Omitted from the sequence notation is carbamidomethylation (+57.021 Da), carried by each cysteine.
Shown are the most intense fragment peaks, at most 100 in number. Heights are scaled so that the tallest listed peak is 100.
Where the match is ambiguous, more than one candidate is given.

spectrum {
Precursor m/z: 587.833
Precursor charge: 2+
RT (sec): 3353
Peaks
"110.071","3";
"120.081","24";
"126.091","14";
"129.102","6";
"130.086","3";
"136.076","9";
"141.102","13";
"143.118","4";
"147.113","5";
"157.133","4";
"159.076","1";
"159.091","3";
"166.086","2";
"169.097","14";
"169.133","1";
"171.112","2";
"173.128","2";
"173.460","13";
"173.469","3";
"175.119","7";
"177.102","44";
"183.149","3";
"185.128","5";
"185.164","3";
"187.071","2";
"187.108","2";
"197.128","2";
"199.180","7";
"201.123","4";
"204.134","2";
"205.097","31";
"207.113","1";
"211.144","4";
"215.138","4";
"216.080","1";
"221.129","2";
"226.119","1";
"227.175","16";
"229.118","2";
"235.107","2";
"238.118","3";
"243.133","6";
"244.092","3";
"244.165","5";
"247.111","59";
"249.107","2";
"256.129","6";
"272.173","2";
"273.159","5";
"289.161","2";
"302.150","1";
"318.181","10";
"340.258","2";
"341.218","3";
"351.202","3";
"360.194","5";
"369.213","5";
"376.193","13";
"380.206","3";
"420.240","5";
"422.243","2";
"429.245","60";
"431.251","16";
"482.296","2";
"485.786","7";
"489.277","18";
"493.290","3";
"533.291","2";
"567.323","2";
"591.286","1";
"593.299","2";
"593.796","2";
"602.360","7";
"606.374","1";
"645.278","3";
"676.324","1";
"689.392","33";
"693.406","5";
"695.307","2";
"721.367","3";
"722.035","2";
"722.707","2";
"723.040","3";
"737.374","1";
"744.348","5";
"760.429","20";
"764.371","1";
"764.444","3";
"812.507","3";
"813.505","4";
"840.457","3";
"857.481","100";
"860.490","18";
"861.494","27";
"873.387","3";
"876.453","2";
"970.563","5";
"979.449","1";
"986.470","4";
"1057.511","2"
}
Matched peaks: 175.119 [y1 +R]; 289.161 [y2 +N]; 376.193 [y3 +S]; 489.277 [y4 +I]; 602.360 [y5 +L]; 689.392 [y6 +S]; 760.429 [y7 +A]; 857.481 [y8 +P]; 429.245 [y8^2]; 970.563 [y9 +L]; 485.786 [y9^2]; 205.097 [b2 +GF]; 318.181 [b3 +L]; 840.457 [y8-17]; 420.240 [y8-18^2]; 177.102 [a2]; 141.102 [PA-28 internal]; 159.076 [AS internal]; 169.097 [PA internal]; 173.128 [SL-28 internal]; 183.149 [LP-28 internal]; 199.180 [LI-28 internal]; 201.123 [SL internal]; 211.144 [LP internal]; 227.175 [LI internal]; 238.118 [PAS-18 internal]; 256.129 [PAS internal]; 369.213 [LPAS internal]; 482.296 [PASLI internal]; 120.081 [imm F]
Candidate: GFLPASLISNR (high)
Intensity explained: 59%
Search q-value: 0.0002
Observed mass: 1173.651 Da
Order taken from the database: G1-F2

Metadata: Mouse cecal microbial communities were incubated anaerobically in diluted medium with inulin, either unlabeled or uniformly 13C-labeled, to trace substrate assimilation into proteins by proteomic stable isotope probing. Samples were taken over a 24-hour time course (0–24 h) with biological replicates and analysed by label-free metaproteomics. Digest: trypsin. These are HCD spectra acquired on Orbitrap Fusion.